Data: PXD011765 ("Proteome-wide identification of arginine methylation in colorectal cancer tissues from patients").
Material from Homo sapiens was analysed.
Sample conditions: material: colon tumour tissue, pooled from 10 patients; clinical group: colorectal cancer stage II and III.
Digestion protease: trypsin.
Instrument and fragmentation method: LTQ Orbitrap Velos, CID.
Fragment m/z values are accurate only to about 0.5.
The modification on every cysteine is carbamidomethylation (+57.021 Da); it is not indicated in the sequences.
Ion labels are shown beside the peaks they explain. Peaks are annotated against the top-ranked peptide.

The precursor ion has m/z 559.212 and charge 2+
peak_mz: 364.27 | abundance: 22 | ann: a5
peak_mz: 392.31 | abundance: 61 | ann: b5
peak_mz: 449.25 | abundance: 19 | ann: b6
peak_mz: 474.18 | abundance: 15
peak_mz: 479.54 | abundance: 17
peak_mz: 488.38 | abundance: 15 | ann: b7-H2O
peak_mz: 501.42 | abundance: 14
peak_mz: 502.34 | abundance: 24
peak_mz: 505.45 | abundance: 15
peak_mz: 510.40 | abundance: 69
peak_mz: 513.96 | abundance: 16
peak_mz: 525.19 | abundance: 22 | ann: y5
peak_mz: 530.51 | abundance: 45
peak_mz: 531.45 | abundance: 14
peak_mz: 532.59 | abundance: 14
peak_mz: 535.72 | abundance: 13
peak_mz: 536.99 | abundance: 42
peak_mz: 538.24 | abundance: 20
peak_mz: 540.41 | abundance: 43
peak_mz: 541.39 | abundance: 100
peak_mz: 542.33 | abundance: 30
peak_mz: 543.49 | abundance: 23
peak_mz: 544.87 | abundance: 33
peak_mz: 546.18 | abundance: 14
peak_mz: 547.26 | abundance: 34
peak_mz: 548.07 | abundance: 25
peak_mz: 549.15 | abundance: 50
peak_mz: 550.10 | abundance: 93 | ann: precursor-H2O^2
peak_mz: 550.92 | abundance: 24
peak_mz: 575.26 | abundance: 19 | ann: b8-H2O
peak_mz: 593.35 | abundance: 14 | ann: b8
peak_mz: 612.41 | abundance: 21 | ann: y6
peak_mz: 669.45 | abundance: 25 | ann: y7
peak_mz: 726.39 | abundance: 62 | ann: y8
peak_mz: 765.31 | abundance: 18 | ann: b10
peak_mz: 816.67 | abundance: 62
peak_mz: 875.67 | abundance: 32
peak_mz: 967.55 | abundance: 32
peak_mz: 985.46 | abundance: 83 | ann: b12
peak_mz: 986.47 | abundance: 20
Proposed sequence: GGGGYGGSGDGYN, probability 0.99
Explained intensity: 36%; Cleavages seen: 6 of 12; Peptide ends: one end was not made by the enzyme; Residues whose order the peaks leave open: G1-Y5, G9-D10, G11-Y12